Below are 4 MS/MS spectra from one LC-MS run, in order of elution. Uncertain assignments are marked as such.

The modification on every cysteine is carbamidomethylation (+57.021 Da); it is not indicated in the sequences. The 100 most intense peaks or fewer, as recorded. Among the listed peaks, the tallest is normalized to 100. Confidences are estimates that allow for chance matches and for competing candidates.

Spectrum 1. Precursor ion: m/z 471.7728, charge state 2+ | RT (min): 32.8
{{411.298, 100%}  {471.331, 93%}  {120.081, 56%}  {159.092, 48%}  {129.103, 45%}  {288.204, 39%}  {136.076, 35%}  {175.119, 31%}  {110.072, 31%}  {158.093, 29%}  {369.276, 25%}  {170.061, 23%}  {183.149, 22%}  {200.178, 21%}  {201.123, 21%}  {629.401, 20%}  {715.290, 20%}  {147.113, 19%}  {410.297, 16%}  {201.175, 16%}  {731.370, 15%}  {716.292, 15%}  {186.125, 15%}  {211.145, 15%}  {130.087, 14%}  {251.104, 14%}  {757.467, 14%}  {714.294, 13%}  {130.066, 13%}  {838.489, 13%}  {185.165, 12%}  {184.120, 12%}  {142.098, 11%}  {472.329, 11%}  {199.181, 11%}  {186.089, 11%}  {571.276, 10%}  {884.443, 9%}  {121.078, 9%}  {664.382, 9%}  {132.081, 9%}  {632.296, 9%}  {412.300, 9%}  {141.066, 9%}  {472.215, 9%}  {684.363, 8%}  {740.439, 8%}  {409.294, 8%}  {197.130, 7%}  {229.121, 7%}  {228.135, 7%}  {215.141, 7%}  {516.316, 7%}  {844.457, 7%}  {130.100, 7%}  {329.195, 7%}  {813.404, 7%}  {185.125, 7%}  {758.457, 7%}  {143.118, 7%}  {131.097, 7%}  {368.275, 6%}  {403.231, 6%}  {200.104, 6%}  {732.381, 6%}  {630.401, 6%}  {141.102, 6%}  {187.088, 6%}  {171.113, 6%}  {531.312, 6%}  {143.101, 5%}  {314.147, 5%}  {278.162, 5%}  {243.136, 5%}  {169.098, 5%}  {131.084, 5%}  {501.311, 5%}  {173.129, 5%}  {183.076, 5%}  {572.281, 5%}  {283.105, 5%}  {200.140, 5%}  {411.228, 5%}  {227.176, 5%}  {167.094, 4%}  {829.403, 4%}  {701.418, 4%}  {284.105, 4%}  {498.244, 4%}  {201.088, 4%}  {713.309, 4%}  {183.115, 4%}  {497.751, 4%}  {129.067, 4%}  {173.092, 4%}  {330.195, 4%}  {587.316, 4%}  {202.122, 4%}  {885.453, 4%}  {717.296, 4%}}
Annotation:
175.119,y_1 +R
288.204,y_2 +I
403.231,y_3 +D
516.316,y_4 +L
629.401,y_5 +L
757.467,y_6 +Q
186.089,b_2 +NA
314.147,b_3 +Q
740.439,y_6-NH3
158.093,a_2
630.401,y_5 13C
Candidate peptides:
1. NAQLLDIR	highly likely

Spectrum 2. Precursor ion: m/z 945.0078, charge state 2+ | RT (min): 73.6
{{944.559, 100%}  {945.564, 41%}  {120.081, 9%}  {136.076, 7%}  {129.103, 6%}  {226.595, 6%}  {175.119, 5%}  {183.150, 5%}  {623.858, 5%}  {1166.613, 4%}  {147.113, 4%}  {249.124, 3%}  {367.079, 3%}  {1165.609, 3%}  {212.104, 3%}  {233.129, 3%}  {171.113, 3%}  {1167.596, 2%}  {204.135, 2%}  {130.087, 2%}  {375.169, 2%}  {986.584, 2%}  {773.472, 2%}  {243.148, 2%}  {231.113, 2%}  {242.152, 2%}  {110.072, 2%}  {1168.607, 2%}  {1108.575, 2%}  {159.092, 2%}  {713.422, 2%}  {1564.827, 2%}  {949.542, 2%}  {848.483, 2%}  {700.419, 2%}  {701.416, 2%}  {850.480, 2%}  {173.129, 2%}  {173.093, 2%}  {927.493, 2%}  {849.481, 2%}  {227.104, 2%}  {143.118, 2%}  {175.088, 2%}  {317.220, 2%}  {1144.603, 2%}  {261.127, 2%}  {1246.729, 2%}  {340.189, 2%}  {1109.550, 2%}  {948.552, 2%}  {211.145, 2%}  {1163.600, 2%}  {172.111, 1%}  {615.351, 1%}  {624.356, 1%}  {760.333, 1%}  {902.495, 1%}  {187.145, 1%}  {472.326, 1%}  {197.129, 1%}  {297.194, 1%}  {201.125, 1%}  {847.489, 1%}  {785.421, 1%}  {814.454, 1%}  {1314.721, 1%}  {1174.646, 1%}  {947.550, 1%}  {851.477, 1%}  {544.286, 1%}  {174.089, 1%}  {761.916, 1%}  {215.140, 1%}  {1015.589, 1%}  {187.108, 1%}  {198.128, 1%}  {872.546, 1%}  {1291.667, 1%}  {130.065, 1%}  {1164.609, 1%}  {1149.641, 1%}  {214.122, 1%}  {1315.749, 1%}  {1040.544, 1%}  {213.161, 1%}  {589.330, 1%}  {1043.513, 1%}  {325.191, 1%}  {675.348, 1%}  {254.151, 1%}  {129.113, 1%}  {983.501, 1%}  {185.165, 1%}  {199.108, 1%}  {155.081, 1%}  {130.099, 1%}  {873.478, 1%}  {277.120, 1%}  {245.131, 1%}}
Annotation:
147.113,y_1 +K
317.220,y_3 +AV
589.330,y_6 +GQS
902.495,y_9 +Q(+0.98)LA
1015.589,y_10 +I
1314.721,y_13 +ADI
1564.827,y_15 +SY
212.104,b_3 +GGP
325.191,b_4 +I
129.103,y_1-H2O
130.087,y_1-NH3
297.194,a_4
136.076,Imm-Y
Candidate peptides:
1. GGPISYADIIQ(+0.98)LAGQSAVK	more likely than not

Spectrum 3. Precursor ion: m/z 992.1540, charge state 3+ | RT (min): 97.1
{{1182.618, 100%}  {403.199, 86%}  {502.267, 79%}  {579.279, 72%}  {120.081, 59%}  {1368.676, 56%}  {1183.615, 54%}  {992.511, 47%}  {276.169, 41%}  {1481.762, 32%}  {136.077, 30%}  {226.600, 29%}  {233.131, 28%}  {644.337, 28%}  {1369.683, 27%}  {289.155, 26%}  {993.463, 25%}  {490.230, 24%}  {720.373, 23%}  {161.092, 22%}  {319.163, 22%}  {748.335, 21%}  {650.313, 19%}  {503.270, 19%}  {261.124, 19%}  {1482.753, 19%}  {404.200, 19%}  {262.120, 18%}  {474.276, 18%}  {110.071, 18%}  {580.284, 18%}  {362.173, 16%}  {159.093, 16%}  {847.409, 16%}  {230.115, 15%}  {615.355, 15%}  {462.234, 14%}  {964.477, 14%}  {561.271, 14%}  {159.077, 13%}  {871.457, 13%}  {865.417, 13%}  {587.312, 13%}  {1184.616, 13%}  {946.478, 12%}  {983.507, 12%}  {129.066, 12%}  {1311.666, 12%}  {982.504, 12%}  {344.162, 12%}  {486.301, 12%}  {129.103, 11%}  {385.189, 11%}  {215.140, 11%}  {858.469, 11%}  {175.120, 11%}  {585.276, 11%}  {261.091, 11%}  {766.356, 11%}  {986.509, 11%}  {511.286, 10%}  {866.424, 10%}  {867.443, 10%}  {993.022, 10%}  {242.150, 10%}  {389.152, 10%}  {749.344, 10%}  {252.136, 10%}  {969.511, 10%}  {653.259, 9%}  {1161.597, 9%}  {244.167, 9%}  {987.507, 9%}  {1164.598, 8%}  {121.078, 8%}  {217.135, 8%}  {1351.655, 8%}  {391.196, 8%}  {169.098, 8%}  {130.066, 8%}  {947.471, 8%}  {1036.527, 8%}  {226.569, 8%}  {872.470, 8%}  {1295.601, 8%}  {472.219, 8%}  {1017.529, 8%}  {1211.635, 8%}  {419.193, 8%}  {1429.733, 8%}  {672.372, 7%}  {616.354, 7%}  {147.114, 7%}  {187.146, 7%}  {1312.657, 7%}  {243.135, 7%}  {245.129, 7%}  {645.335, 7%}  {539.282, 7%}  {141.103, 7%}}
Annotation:
161.092,y_2 +AA
319.163,y_4 +TG
579.279,y_6 +PY
650.313,y_7 +A
129.066,b_2 +GA
389.152,b_4 +ME
653.259,b_6 +YT
766.356,b_7 +I
865.417,b_8 +V
964.477,b_9 +V
561.271,y_6-H2O
1036.527,y_10-H2O
748.335,b_7-H2O
847.409,b_8-H2O
946.478,b_9-H2O
136.077,Imm-Y
580.284,y_6 13C
749.344,b_7-H2O 13C
866.424,b_8 13C
Candidate peptides:
1. GAMEYTIVVAETADSPATLQYLAPYTGAA	highly likely

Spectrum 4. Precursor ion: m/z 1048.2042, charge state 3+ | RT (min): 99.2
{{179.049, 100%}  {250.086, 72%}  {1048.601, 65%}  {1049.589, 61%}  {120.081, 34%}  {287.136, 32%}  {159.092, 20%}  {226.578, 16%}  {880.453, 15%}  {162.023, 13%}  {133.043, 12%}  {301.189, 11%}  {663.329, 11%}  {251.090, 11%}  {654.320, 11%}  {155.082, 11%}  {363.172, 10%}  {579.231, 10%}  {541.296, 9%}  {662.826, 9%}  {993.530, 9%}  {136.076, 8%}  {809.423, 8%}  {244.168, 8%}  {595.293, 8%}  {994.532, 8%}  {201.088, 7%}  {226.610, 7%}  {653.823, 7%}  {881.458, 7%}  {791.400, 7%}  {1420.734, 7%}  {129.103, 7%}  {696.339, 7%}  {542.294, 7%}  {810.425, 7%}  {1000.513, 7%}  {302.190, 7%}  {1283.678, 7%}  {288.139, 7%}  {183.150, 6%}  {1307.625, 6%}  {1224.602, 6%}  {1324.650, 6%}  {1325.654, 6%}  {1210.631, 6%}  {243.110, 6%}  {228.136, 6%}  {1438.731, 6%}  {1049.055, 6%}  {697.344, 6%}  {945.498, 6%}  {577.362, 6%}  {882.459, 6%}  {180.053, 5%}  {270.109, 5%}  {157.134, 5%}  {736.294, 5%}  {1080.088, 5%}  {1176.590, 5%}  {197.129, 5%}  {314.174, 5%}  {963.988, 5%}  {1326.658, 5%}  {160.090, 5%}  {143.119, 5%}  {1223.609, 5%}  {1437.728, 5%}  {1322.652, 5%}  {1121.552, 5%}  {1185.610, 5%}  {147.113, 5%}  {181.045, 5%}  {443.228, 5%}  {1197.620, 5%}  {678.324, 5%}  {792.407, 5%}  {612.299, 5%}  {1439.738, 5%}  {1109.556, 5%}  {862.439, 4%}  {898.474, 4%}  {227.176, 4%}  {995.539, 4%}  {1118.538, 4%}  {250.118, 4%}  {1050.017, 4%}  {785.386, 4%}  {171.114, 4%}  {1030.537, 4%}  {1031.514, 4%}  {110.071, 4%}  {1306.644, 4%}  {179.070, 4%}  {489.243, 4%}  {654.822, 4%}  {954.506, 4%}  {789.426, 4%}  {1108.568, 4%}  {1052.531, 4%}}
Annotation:
179.049,y_1 +C
250.086,y_2 +A
363.172,y_3 +L
595.293,b_5
696.339,b_6 +T
809.423,b_7 +L
880.453,b_8 +A
993.530,b_9 +L
1108.568,b_10 +D
1223.609,b_11 +D
612.299,b_11 2+
1324.650,b_12 +T
662.826,b_12 2+
1437.728,b_13 +L
678.324,b_6-H2O
791.400,b_7-H2O
862.439,b_8-H2O
1306.644,b_12-H2O
1307.625,b_12-NH3
653.823,b_12-H2O 2+
654.320,b_12-NH3 2+
1438.731,b_27-NH3 2+
143.119,internal VA-CO
171.114,internal VA
201.088,internal AE
227.176,internal LL
228.136,internal NL
243.110,internal GGQ
314.174,internal AEL
443.228,internal SNLQ
110.071,Imm-H
120.081,Imm-F
133.043,Imm-C(cam)
180.053,y_1 13C
251.090,y_2 13C
654.822,b_12-NH3 2+ 13C
663.329,b_12 2+ 13C
697.344,b_6 13C
792.407,b_7-H2O 13C
810.425,b_7 13C
881.458,b_8 13C
882.459,b_8 13C2
994.532,b_9 13C
995.539,b_9 13C2
1224.602,b_11 13C
1325.654,b_12 13C
1326.658,b_12 13C2
Candidate peptides:
1. ETHNLTLALDDTLFGGQVSNLQVAELLAC	highly likely

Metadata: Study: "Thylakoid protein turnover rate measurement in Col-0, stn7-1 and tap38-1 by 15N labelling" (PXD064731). The analysed material came from Arabidopsis thaliana. Experimental condition: strain: Col-0; genotype: wild type; treatment: 15N metabolic labelling. Proteins were proteolysed with trypsin. Acquired on Orbitrap Exploris 240 with HCD.